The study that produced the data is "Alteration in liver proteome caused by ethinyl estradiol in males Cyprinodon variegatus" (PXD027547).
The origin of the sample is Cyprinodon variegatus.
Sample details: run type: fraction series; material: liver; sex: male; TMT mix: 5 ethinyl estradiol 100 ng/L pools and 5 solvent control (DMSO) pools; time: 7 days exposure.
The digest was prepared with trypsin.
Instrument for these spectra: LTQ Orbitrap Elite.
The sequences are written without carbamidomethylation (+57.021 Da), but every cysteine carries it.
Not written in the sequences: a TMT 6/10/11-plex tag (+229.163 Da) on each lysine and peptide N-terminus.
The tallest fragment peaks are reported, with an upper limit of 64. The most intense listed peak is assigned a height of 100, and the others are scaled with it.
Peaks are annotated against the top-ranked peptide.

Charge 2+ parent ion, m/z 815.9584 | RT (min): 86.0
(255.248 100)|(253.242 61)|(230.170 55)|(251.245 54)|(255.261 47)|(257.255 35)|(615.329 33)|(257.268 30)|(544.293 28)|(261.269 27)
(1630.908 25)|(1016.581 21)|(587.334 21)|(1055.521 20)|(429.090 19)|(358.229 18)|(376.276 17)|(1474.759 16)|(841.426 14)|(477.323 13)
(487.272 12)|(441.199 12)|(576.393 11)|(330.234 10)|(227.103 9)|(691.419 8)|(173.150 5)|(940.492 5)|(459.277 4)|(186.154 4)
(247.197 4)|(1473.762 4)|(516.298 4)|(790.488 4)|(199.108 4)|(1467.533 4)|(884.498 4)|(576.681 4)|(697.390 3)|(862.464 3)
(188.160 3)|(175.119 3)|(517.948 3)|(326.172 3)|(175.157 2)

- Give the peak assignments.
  {"376.276": "y1", "477.323": "y2", "576.393": "y3", "691.419": "y4", "790.488": "y5", "1016.581": "y7", "358.229": "b1", "487.272": "b2", "544.293": "b3", "615.329": "b4", "841.426": "b6", "940.492": "b7", "1055.521": "b8", "330.234": "a1", "459.277": "a2", "516.298": "a3", "587.334": "a4", "1630.908": "precursor", "326.172": "internal PEV", "441.199": "internal PEVD", "230.170": "cleaved tag"}

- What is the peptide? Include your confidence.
  1) QEGAPEVDVTK 99%

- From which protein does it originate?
  Glycine--tRNA ligase (A0A3Q2CK21), residues 95 to 105.